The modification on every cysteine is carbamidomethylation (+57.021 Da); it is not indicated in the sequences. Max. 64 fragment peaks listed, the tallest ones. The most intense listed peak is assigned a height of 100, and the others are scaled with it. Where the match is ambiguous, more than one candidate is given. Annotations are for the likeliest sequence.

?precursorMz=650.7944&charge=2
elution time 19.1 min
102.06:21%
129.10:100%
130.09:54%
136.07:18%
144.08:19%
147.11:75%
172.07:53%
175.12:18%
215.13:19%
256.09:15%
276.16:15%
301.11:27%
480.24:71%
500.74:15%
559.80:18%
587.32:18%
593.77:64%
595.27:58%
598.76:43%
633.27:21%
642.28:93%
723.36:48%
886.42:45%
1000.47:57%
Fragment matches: y(1) +K (147.11), y(2) +E (276.16), y(4) +GF (480.24), y(5) +D (595.27), y(6) +K (723.36), y(7) +Y (886.42), y(8) +N (1000.47), y(8)++ (500.74), y(10)++ +GE (593.77), b(2) +NG (172.07), b(3) +E (301.11), y(1)-H2O (129.10), y(1)-NH3 (130.09), a(2) (144.08), p-NH3++ (642.28), imm(E) (102.06), imm(Y) (136.07)
Candidates: {"NGENYKDGFEK": "99%"}
PTMs: none
Formula: C56H81N15O21
Theoretical neutral mass: 1299.5731 Da
Intensity explained: 85%
Bond coverage: 9 of 10
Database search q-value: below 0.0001
Source protein: glutathione transferase (100118227, A0A7M6UDL9)
Neutral mass: 1299.574 Da

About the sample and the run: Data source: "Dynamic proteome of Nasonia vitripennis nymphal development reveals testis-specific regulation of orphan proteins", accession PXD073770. Organism(s): Nasonia vitripennis. The digesting enzyme was trypsin. Spectra were acquired on Q Exactive HF.